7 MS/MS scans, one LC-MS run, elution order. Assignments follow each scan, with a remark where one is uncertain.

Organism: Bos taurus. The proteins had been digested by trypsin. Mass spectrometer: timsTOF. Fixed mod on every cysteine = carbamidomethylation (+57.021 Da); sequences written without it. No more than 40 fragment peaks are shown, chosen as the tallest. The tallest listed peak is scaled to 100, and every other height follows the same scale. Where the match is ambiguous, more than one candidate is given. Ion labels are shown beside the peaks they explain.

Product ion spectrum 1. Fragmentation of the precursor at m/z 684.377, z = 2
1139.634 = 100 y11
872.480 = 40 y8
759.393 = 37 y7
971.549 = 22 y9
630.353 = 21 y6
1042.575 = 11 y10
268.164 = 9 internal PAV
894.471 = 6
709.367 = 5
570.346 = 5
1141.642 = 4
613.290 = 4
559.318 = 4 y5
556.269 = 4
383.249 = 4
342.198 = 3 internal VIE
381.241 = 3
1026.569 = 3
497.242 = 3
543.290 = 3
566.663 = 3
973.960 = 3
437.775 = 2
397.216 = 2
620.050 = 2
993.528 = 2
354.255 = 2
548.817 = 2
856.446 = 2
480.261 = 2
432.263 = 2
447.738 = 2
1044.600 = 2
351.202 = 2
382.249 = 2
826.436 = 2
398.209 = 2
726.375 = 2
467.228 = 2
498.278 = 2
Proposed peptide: VEPAVIEAQNAVK (high, 99%)

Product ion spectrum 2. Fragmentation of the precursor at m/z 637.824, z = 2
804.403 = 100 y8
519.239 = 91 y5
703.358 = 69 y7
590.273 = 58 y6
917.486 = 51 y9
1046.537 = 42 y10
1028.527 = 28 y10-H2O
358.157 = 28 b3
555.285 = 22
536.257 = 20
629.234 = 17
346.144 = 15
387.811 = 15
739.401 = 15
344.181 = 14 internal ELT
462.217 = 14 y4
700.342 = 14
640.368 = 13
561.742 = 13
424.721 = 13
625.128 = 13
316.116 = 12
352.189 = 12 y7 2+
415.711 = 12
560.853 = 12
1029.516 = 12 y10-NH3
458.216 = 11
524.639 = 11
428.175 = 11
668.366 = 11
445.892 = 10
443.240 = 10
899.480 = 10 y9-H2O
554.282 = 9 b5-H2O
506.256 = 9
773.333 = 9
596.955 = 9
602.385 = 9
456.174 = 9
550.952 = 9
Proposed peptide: EVELTLAGDEAK (high, 99%)

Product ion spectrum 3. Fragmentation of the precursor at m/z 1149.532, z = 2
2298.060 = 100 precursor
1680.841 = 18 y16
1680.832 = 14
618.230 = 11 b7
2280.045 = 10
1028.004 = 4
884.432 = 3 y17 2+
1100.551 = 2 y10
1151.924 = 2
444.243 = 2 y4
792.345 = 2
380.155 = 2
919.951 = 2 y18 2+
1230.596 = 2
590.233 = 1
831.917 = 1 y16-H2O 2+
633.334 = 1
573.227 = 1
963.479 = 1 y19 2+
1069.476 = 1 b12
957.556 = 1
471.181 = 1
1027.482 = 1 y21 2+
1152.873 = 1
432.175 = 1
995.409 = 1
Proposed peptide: DEGASASPGPSLEASQQELAEPK (fairly high, 90%)

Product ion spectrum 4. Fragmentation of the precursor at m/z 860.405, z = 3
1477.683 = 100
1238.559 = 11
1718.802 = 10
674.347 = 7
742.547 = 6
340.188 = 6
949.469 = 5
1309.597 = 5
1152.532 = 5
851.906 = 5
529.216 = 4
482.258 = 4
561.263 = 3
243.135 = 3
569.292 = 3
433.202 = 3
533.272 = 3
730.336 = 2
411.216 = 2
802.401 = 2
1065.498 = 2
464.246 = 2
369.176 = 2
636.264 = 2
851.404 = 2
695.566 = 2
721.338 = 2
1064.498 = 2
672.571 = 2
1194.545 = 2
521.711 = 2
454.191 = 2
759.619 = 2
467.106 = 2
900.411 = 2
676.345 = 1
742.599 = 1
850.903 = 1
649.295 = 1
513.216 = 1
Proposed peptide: no peptide assigned

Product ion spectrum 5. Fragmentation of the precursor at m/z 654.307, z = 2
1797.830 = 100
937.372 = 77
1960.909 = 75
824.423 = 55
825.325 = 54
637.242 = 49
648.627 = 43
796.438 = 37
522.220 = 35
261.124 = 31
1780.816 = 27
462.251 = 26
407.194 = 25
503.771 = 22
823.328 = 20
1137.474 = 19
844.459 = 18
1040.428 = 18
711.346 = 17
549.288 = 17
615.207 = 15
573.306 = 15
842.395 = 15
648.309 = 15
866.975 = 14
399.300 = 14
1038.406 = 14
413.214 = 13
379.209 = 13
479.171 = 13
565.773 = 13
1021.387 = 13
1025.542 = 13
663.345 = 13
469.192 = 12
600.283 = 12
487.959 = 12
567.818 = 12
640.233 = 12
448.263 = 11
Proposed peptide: no confident match

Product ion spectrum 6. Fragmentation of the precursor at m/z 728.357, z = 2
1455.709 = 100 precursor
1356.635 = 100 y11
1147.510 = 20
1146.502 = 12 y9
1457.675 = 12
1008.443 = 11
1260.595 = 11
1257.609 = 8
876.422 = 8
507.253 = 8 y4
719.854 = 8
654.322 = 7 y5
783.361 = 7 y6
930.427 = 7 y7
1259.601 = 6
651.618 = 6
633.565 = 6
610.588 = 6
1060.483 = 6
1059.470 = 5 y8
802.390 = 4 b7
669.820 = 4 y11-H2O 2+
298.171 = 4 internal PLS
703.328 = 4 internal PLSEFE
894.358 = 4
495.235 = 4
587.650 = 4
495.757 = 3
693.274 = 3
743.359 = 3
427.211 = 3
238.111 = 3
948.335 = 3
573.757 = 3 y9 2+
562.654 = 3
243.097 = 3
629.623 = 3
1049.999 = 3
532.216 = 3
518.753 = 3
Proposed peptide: VPLSEFEFSWSK (high, 99%)

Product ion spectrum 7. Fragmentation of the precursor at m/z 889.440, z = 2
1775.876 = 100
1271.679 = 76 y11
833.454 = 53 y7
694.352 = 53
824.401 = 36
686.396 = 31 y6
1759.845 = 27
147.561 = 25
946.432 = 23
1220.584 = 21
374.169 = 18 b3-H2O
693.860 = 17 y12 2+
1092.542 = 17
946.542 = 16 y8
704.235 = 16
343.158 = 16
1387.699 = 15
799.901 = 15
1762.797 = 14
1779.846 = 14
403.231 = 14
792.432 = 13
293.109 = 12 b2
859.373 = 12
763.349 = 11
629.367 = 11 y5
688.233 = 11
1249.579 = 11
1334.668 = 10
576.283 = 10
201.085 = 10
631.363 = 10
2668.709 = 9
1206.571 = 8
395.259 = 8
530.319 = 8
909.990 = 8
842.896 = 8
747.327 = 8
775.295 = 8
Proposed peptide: EYVDPNNIFGNRNLL (high, 99%)